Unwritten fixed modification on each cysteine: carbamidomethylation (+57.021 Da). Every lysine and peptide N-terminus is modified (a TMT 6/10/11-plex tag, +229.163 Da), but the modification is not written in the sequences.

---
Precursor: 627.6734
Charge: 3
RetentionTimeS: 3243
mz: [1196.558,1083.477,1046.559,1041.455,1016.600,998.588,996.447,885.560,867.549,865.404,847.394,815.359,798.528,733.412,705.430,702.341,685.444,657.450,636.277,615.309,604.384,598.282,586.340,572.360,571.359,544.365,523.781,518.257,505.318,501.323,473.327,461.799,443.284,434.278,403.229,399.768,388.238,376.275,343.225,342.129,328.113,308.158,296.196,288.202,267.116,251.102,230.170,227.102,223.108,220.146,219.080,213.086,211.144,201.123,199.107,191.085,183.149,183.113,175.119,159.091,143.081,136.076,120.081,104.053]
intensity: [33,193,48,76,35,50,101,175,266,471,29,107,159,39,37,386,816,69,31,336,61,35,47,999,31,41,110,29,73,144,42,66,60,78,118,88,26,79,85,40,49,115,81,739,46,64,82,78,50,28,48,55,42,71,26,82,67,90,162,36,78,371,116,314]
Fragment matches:
175.119  y1 +R
288.202  y2 +L
403.229  y3 +D
518.257  y4 +D
615.309  y5 +P
308.158  y5^2
702.341  y6 +S
865.404  y7 +Y
996.447  y8 +M
1083.477  y9 +S
1196.558  y10 +L
388.238  b2 +TG
501.323  b3 +L
572.360  b4 +A
685.444  b5 +I
798.528  b6 +L
885.560  b7 +S
1016.600  b8 +M
598.282  y5-17
847.394  y7-18
867.549  b7-18
998.588  b8-18
473.327  a3
544.365  a4
657.450  a5
183.113  internal-LS-18
191.085  internal-SM-28
201.123  internal-LS
213.086  internal-PD
219.080  internal-SM
223.108  internal-YS-28
251.102  internal-YS
328.113  internal-PDD
104.053  imm M
136.076  imm Y
230.170  whole tag
Sequence: TGLAILSMYSPDDLR, 0.99
PTMs: only the fixed ones
Theoretical neutral mass: 1879.9916 Da
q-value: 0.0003
Protein: Holliday junction branch migration complex subunit RuvA (ruvA, A0ABX6NKR4)
Protein positions: 86-100

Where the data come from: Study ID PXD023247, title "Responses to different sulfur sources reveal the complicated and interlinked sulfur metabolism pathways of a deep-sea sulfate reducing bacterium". The sample comes from Oceanidesulfovibrio marinus. Sample conditions: run type: fraction series; strain: CS1; material: cells. Digest: trypsin. Fragmentation: HCD; instrument: Q Exactive Plus.